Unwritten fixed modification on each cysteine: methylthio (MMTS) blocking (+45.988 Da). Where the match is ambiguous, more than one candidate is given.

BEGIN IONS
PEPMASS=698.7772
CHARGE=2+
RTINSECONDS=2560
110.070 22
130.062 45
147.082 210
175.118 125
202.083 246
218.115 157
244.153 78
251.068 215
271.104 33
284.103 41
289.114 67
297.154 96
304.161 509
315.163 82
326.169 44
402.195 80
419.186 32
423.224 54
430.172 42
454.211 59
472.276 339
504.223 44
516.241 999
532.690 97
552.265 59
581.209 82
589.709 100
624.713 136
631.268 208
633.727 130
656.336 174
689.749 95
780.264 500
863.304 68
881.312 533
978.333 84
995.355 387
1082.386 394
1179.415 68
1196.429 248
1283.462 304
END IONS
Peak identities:
y1 +R: 175.118
y2 +E: 304.161
y3 +D: 419.186
y5 +DP: 631.268
y6 +C: 780.264
y8 +NT: 995.355
y9 +S: 1082.386
y10 +N: 1196.429
y11 +S: 1283.462
b3 +ISN: 315.163
b4 +S: 402.195
b5 +N: 516.241
b8 +TCD: 881.312
y8-NH3: 978.333
y9-H2O^2+: 532.690
y10-H2O^2+: 589.709
y11-NH3^2+: 633.727
b3-H2O: 297.154
b8-H2O: 863.304
int. SN: 202.083
int. SNS-H2O: 271.104
int. SNS: 289.114
Plausible peptides:
  ISNSNTCDPDER (very strong)
Modified residues: only the fixed ones; Elemental formula: C52H85N17O24S2; Calculated monoisotopic mass: 1395.5395 Da; Bond coverage: 11 of 11; Source protein: SCP domain-containing protein (HPBE_LOCUS20700, A0A183GEE9)

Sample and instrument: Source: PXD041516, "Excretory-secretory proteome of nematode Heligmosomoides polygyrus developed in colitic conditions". The sample under study is from Heligmosomoides polygyrus bakeri. The study compares the excretory-secretory proteins of Heligmosomoides polygyrus bakeri fourth-stage larvae, males and females, that developed in mice with dextran sulphate sodium-induced colitis or in untreated control mice. Larvae were collected six days after infection, cultured by sex, and their secreted proteins identified by LC-MS/MS. The sample: material: excretory-secretory products; time: L4 stage (6 days post infection). Protease for the digest: trypsin. The instrument used was LTQ Orbitrap Elite.